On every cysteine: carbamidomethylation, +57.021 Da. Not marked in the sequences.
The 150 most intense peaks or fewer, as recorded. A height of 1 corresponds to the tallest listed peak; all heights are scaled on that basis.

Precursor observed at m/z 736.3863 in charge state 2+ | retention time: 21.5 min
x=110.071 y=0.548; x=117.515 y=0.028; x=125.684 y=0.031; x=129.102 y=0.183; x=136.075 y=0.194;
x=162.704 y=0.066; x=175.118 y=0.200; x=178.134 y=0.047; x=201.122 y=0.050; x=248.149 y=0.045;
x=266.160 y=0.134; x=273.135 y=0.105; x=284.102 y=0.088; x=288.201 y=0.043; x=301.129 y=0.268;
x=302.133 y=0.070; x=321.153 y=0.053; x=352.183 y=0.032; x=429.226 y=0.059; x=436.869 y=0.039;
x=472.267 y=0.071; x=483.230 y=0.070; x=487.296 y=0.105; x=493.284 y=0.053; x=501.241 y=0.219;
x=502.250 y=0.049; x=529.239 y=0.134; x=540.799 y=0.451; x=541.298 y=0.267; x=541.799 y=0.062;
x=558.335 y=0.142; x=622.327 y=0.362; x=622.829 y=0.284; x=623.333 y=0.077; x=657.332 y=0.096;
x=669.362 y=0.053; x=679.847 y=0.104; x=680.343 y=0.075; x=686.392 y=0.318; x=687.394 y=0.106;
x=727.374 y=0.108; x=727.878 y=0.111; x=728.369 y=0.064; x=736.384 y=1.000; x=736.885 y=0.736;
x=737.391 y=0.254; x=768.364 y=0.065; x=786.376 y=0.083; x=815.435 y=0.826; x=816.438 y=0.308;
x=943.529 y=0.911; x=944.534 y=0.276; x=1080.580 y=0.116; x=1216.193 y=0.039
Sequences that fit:
1. LDYHKEQAAQLR - 99%
Mods: none
Explained intensity: 91%
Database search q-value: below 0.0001
Source protein: Replication factor C subunit 3 (RFC3, P40938)
Residues: 16-27
Species: Homo sapiens
Measured neutral mass: 1470.758 Da
Residues the ladder does not order: A9-Q10
Interpreted peaks: 736.384 -> precursor^2+ | 943.529 -> y8 | 815.435 -> y7 | 736.885 -> precursor^2+ isotope | 110.071 -> immonium H | 540.799 -> y9^2+ | 622.327 -> y10^2+ | 686.392 -> y6 | 816.438 -> y7 isotope | 622.829 -> y10^2+ isotope | 944.534 -> y8 isotope | 301.129 -> internal YH | 541.298 -> y9^2+ isotope | 737.391 -> precursor^2+ 2nd isotope | 501.241 -> a4 | 175.118 -> y1 | 136.075 -> immonium Y | 558.335 -> y5 | 529.239 -> b4 | 266.160 -> internal HK | 1080.580 -> y9 | 727.878 -> precursor-17^2+ | 727.374 -> precursor-18^2+ | 687.394 -> y6 isotope | 487.296 -> y4 | 273.135 -> internal YH-28 | 679.847 -> y11^2+ | 657.332 -> b5 | 786.376 -> b6 | 623.333 -> y10^2+ 2nd isotope | 680.343 -> y11^2+ isotope | 472.267 -> y8^2+ | 302.133 -> internal YH isotope | 768.364 -> b6-18 | 541.799 -> y9^2+ 2nd isotope | 429.226 -> internal YHK | 669.362 -> y6-17 | 201.122 -> a2 | 288.201 -> y2

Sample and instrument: The sample material stems from Homo sapiens. The study examines PRMT5, a symmetric arginine dimethyltransferase, and its interacting nuclear and mitochondrial proteins in human cells, and evaluates arginine methylation of these partners. Enzyme: trypsin. How were the spectra acquired? On Orbitrap Exploris 240, using HCD.